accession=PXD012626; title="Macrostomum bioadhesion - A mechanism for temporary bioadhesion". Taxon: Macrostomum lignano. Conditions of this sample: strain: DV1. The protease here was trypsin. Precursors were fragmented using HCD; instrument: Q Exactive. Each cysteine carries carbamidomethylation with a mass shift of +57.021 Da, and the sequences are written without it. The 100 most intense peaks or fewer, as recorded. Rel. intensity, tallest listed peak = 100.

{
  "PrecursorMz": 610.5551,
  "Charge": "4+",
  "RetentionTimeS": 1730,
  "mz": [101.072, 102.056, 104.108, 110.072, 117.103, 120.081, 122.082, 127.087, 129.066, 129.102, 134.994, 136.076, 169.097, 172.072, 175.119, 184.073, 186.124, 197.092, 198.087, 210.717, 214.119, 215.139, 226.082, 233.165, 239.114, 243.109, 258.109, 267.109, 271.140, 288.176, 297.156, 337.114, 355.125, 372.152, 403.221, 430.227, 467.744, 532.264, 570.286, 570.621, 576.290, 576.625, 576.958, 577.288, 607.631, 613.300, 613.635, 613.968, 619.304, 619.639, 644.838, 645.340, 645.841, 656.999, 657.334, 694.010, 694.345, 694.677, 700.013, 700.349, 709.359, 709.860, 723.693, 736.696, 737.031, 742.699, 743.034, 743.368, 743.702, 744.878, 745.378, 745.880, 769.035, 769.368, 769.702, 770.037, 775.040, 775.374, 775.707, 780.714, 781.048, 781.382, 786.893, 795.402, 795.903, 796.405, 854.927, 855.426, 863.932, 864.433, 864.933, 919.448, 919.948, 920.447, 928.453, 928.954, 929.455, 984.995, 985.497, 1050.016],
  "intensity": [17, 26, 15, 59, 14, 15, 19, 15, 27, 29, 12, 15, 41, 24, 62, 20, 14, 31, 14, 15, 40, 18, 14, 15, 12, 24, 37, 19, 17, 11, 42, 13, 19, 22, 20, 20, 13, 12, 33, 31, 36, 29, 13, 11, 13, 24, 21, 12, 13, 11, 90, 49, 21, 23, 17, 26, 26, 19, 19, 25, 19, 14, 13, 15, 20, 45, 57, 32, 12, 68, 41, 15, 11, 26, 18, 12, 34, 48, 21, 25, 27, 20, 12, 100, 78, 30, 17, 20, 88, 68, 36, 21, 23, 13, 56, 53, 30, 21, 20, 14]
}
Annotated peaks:
  175.119 y1 +R
  288.176 y4²⁺ +IMR
  403.221 y6²⁺ +TE
  467.744 y7²⁺ +E
  532.264 y8²⁺ +E
  644.838 y10²⁺ +PK
  430.227 y10³⁺
  709.359 y11²⁺ +E
  744.878 y12²⁺ +A
  795.402 y13²⁺ +T
  863.932 y14²⁺ +H
  576.290 y14³⁺
  928.453 y15²⁺ +E
  619.304 y15³⁺
  984.995 y16²⁺ +I
  656.999 y16³⁺
  700.013 y17³⁺ +E
  723.693 y18³⁺ +A
  742.699 y19³⁺ +G
  780.714 y20³⁺ +N
  214.119 b2 +VN
  271.140 b3 +G
  786.893 y13-NH3²⁺
  854.927 y14-H2O²⁺
  855.426 y14-NH3²⁺
  919.448 y15-H2O²⁺
  197.092 b2-NH3
  186.124 a2
  101.072 int. GA-CO
  129.066 int. GA
  172.072 int. NG
  239.114 int. HT
  243.109 int. NGA
  258.109 int. GAE
  267.109 int. EH
  372.152 int. NGAE
  102.056 imm(E)
  110.072 imm(H)
  576.625 y14³⁺ 13C
  576.958 y14³⁺ 13C2
  577.288 y14³⁺ 13C3
  619.639 y15³⁺ 13C
  645.340 y10²⁺ 13C
  645.841 y10²⁺ 13C2
  657.334 y16³⁺ 13C
  700.349 y17³⁺ 13C
  709.860 y11²⁺ 13C
  743.034 y19³⁺ 13C
  743.368 y19³⁺ 13C2
  743.702 y19³⁺ 13C3
  745.378 y12²⁺ 13C
  745.880 y12²⁺ 13C2
  781.048 y20³⁺ 13C
  781.382 y20³⁺ 13C2
  795.903 y13²⁺ 13C
  796.405 y13²⁺ 13C2
  864.433 y14²⁺ 13C
  864.933 y14²⁺ 13C2
  919.948 y15-H2O²⁺ 13C
  920.447 y15-H2O²⁺ 13C2
  928.954 y15²⁺ 13C
  929.455 y15²⁺ 13C2
  985.497 y16²⁺ 13C
Call: VNGAEIEHTAEPKEETEIMRR
Conf.: firm
Competing matches: none close
Cleavages seen: 16 of 20
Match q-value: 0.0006
Precursor neutral mass: 2438.191 Da
Residues the ladder does not order: P12-K13, T16-E17, I18-R20